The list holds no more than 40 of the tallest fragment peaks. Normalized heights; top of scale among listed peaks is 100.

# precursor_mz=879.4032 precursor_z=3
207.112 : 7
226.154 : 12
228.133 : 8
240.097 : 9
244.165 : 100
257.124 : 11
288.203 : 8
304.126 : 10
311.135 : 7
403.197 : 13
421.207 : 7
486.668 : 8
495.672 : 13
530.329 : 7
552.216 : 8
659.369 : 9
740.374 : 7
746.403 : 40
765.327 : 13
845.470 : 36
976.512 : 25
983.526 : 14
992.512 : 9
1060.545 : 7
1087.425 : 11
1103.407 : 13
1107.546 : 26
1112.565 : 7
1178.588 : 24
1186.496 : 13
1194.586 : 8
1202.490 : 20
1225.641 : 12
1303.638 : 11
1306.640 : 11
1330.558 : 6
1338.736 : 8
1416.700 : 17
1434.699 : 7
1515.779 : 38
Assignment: NM(ox)C(cam)EHSNTLVQQAMMVSEELIR, probability 0.99
Elemental formula: C106H178N32O38S4; Intensity explained: 54%; From protein: Serine/threonine-protein kinase mTOR (MTOR, P42345); Position in protein: 1997-2018; Taxon: Homo sapiens; Measured neutral mass: 2635.188 Da; Residues whose order the peaks leave open: N1-T8, E19-L20, I21-R22
Assigned peaks:
207.112 : 7 <?>
226.154 : 12 <?>
228.133 : 8 <internal VQ>
240.097 : 9 <?>
244.165 : 100 <?>
257.124 : 11 <internal QQ>
288.203 : 8 <y2>
304.126 : 10 <?>
311.135 : 7 <?>
403.197 : 13 <?>
421.207 : 7 <?>
486.668 : 8 <b8-H2O++>
495.672 : 13 <b8++>
530.329 : 7 <y4>
552.216 : 8 <b9++>
659.369 : 9 <y5>
740.374 : 7 <?>
746.403 : 40 <y6>
765.327 : 13 <b13++>
845.470 : 36 <y7>
976.512 : 25 <y8>
983.526 : 14 <?>
992.512 : 9 <?>
1060.545 : 7 <?>
1087.425 : 11 <?>
1103.407 : 13 <?>
1107.546 : 26 <y9>
1112.565 : 7 <?>
1178.588 : 24 <y10>
1186.496 : 13 <?>
1194.586 : 8 <?>
1202.490 : 20 <b10>
1225.641 : 12 <?>
1303.638 : 11 <?>
1306.640 : 11 <y11>
1330.558 : 6 <b11>
1338.736 : 8 <?>
1416.700 : 17 <y12-H2O>
1434.699 : 7 <y12>
1515.779 : 38 <y13-H2O>

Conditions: In terms of species, the sample is from Homo sapiens. Tandem mass spectra were obtained on Q Exactive.